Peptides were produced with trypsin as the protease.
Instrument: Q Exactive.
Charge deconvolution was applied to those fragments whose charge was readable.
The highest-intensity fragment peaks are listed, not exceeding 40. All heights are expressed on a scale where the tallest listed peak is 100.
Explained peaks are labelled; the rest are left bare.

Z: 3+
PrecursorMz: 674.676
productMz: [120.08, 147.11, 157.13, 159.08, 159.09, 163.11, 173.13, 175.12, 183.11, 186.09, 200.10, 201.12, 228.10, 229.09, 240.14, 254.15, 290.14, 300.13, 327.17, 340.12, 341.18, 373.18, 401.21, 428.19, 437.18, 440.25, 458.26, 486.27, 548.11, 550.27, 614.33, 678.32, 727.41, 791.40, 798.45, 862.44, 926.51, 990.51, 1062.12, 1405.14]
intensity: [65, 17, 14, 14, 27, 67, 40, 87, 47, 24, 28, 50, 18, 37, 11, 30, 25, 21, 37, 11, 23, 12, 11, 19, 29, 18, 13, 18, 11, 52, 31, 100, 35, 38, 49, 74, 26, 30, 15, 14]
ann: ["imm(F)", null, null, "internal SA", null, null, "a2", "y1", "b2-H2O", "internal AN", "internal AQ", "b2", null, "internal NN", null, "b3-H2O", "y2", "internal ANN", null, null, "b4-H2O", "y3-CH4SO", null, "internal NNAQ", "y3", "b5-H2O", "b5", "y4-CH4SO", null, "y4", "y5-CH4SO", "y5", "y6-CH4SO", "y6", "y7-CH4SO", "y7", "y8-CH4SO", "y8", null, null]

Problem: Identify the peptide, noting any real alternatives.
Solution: ISASVFGANNAQALQLM[Oxidation]DR
Probability: 99%
Other contenders: n/a

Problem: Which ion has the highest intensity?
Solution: The annotation at m/z 678.32 is y5, which stands for the last 5 residues (QLMDR), charge 1+.

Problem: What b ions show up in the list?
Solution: b2 and b5.